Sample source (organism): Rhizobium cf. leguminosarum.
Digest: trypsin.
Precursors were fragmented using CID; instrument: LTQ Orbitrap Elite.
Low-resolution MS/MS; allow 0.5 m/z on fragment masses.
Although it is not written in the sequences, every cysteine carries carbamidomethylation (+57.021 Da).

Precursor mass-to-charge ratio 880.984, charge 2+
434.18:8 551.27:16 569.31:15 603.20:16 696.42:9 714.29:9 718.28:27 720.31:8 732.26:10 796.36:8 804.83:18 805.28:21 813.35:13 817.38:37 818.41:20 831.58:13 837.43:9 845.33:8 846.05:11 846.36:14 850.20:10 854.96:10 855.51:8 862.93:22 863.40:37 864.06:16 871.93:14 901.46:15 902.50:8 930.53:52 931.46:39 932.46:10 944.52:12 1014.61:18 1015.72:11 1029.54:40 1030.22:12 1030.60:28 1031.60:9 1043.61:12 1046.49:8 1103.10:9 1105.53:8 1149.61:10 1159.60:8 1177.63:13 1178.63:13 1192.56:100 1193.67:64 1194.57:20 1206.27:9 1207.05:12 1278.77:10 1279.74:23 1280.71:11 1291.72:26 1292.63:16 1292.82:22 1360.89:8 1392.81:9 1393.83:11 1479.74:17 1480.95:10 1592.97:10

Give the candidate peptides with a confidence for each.
APLSTVYVIVDDLVEK, probability 99%

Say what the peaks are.
m/z 1192.56: y10
m/z 1193.67: y10 13C
m/z 930.53: y8
m/z 1029.54: y9
m/z 931.46: y8 13C
m/z 817.38: y7
m/z 718.28: y6
m/z 1291.72: y11
m/z 818.41: y7 13C
m/z 1479.74: y13
m/z 603.20: y5
m/z 1292.63: y11 13C
m/z 551.27: b6-H2O
m/z 569.31: b6
m/z 871.93: precursor-H2O++
m/z 813.35: b8-H2O
m/z 1043.61: b10
m/z 944.52: b9
m/z 1592.97: y14
m/z 732.26: b7
m/z 714.29: b7-H2O
m/z 1392.81: y12

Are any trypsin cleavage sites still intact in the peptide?
No missed sites.

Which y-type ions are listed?
y5, y6, y7, y8, y9, y10, y11, y12, y13 and y14.